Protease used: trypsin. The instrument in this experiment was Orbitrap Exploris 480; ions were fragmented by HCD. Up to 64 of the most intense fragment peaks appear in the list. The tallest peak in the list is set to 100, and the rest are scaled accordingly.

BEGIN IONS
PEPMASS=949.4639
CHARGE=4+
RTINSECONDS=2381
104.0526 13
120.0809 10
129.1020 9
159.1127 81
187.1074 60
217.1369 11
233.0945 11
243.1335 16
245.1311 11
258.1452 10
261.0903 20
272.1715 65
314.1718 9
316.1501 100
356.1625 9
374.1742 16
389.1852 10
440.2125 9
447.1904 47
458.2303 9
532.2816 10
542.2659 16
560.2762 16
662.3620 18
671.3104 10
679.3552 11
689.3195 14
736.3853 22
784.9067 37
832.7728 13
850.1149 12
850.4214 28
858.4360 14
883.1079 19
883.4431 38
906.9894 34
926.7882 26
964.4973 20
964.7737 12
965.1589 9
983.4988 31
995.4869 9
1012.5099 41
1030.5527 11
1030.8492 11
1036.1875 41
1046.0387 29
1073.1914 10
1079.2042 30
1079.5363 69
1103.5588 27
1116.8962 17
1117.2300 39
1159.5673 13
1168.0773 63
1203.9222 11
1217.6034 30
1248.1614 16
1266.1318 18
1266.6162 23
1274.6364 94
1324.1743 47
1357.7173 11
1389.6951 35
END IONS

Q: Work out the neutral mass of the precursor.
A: That works out to 3793.826 Da: (m/z − 1.00728) × 4.

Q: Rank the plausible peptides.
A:
1) SVEMLEASGLMVNVEDYDNKVGFSERANVPIEPR (confidence 0.99)

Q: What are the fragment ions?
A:
imm M 104.0526
imm F 120.0809
a2 159.1127
b2 187.1074
internal-ML-CO 217.1369
internal-EM-CO 233.0945
internal-LE 243.1335
internal-ML 245.1311
internal-SGL 258.1452
internal-EM 261.0903
y2 272.1715
internal-LEA 314.1718
b3 316.1501
internal-EML-H2O 356.1625
internal-EML 374.1742
internal-SGLM 389.1852
b4 447.1904
a5 532.2816
b5-H2O 542.2659
b5 560.2762
b6-H2O 671.3104
b6 689.3195
y13²⁺ 736.3853
y23³⁺ 883.1079
y23³⁺ 13C 883.4431
y16²⁺ 906.9894
y24³⁺ 926.7882
y17²⁺ 964.4973
y26³⁺ 983.4988
y27³⁺ 1012.5099
y28³⁺ 1036.1875
y18²⁺ 1046.0387
y29³⁺ 1079.2042
y29³⁺ 13C 1079.5363
y19²⁺ 1103.5588
y30³⁺ 1116.8962
y30³⁺ 13C 1117.2300
y20-NH3²⁺ 1159.5673
y20²⁺ 1168.0773
y21²⁺ 1217.6034
y22-NH3²⁺ 1266.1318
y22²⁺ 1274.6364
y23²⁺ 1324.1743
y24²⁺ 1389.6951

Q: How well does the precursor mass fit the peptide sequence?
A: The error is -0.7 ppm relative to the theoretical m/z of 949.4646.

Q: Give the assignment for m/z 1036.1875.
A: That peak, m/z 1036.1875, is y28³⁺: the last 28 residues (ASGLMVNVEDYDNKVGFSERANVPIEPR), charge 3+.